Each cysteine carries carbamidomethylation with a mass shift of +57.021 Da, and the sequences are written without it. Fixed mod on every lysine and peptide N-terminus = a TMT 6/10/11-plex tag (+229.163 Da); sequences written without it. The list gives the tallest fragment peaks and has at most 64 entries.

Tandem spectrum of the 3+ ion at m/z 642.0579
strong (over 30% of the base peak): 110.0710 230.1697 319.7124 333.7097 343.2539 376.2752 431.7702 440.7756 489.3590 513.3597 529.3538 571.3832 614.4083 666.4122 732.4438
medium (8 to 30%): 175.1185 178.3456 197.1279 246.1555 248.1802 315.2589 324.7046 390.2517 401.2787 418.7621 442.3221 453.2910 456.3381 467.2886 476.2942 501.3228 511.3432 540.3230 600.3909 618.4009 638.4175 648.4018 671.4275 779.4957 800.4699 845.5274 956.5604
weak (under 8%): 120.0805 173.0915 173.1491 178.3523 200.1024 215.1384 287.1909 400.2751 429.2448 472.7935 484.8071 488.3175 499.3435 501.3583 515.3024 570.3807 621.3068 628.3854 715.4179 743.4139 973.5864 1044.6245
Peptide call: LVSHLTAQLNELK (prob. 0.99)
Modified residues: only the fixed ones
Formula: C81[13C]8H152N20[15N]2O24
Calculated monoisotopic mass: 1923.1559 Da
Cleavages seen: 12 of 12
Protein match: Inositol 1,4,5-trisphosphate-gated calcium channel ITPR3 (ITPR3, Q14573)
Location: 2635-2647
Taxon: Homo sapiens
Residues whose order the peaks leave open: none
Peak assignments: immonium H = 110.0710, int. TA = 173.0915, int. LT-H2O = 197.1279, int. AQ = 200.1024, int. LT = 215.1384, cleaved tag = 230.1697, a1+ = 315.2589, b4-H2O++ = 324.7046, b4++ = 333.7097, b1+ = 343.2539, y1+ = 376.2752, b5++ = 390.2517, b6-H2O++ = 431.7702, b6++ = 440.7756, b2+ = 442.3221, b7-H2O++ = 467.2886, b7++ = 476.2942, y2+ = 489.3590, a3+ = 501.3583, b3-H2O+ = 511.3432, b3+ = 529.3538, b8++ = 540.3230, y3-H2O+ = 600.3909, y3+ = 618.4009, a4+ = 638.4175, b4-H2O+ = 648.4018, b4+ = 666.4122, y4-NH3+ = 715.4179, y4+ = 732.4438, b5+ = 779.4957, y5+ = 845.5274, y6-NH3+ = 956.5604, y6+ = 973.5864, y7+ = 1044.6245

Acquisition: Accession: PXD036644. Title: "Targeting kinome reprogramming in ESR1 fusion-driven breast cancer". The study covers Homo sapiens and Mus musculus. Recorded for this sample: material: patient-derived xenograft tumor; clinical group: ER-positive breast cancer; fraction: 04. The protein sample was treated with trypsin for digestion. Instrument: LTQ Orbitrap, HCD.